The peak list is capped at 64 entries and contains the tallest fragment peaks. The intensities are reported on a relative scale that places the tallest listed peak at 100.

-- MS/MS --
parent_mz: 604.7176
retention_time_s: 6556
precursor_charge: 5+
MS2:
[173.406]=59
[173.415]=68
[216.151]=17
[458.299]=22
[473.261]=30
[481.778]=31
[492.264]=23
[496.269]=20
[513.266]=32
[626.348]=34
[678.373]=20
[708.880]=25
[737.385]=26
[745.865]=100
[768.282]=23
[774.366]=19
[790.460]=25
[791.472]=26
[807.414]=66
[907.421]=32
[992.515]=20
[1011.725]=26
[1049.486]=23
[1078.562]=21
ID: (+27.99)-KVADALANAAGHLDDLPGALSALSDLHAHK
Confidence in the match: very low, 35%
Observed mass: 3018.552 Da
Peak assignments: 745.865 [b15^2], 807.414 [y7], 626.348 [b6], 513.266 [b5], 708.880 [y14^2], 492.264 [y4], 1078.562 [y10], 992.515 [b11-18], 496.269 [y9^2]

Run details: The sample was prepared from Mus musculus. Experimental condition: genotype: Rab27a/b double heterozygous; time: 3 months of age. Digested with trypsin. Data acquired on Orbitrap Fusion.